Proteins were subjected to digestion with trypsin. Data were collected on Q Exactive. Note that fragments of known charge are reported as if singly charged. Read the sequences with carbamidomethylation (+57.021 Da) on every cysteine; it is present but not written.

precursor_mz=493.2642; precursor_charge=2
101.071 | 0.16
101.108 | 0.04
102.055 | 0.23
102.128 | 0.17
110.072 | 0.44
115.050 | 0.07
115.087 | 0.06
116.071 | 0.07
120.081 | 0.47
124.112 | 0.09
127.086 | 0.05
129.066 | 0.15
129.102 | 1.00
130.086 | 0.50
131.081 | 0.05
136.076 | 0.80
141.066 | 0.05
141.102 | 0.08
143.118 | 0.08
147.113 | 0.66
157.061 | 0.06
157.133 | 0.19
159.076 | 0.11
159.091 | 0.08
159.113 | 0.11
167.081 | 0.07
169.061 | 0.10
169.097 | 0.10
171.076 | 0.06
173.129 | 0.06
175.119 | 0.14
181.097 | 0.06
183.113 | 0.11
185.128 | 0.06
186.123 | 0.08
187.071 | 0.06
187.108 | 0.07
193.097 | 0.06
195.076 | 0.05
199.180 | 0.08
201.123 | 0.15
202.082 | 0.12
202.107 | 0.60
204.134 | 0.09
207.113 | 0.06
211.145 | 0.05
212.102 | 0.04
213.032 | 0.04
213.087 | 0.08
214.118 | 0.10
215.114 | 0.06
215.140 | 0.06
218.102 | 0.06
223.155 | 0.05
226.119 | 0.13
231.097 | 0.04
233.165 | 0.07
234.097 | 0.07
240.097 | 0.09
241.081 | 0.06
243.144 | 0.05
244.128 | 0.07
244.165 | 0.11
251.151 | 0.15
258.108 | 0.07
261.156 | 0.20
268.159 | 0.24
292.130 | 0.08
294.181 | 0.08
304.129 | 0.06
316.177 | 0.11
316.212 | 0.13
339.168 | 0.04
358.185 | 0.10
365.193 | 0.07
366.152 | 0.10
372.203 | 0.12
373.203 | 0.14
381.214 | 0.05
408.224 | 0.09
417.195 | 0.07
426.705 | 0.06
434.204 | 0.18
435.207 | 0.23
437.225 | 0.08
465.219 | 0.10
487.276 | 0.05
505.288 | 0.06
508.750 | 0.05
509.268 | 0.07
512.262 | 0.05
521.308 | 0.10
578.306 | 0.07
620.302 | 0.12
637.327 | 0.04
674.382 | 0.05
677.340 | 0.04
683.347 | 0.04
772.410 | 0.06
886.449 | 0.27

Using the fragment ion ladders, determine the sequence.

Since the precursor at m/z 493.2642 has charge 2+, its neutral mass is 984.514 Da.

Series: y; read from: C-terminus; start: water plus a proton (19.018):
y1 147.113: +128.095 = K
y2 261.156: +114.043 = N
y3 408.224: +147.068 = F
y4 521.308: +113.084 = L/I
y6 772.410: +251.102 = possibly H + N
y7 886.449: +114.039 = N
Intact peptide (MH+) less the final y ion: 99.07 = V

Reading the b ions from the N-terminus, with a proton (1.007) as the start:
b2 214.118: +213.111 = possibly G + R, or N + V
b4 465.219: +251.101 = possibly H + N
b5 578.306: +113.087 = L/I
Beyond the last b ion, up to the whole peptide (MH+, less water): 389.20 = an open gap

The steps fix VN<gap 251.101>LFNK, where a mass stands for residues that they leave open. Each L may be isoleucine.

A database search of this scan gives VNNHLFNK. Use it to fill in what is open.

NH accounts for the 251.101 gap (calc. 251.102).
Whole peptide: calculated 984.514 Da, measured 984.514.

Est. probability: 99%
Marked peaks:
* 101.108 = Imm-K
* 110.072 = Imm-H
* 120.081 = Imm-F
* 129.102 = y1-H2O
* 130.086 = y1-NH3
* 147.113 = y1
* 186.123 = a2
* 214.118 = b2
* 243.144 = y2-H2O
* 244.128 = y2-NH3
* 261.156 = y2
* 365.193 = internal NHL
* 366.152 = internal NNH
* 408.224 = y3
* 437.225 = a4
* 465.219 = b4
* 512.262 = internal NHLF
* 521.308 = y4
* 578.306 = b5
* 772.410 = y6
* 886.449 = y7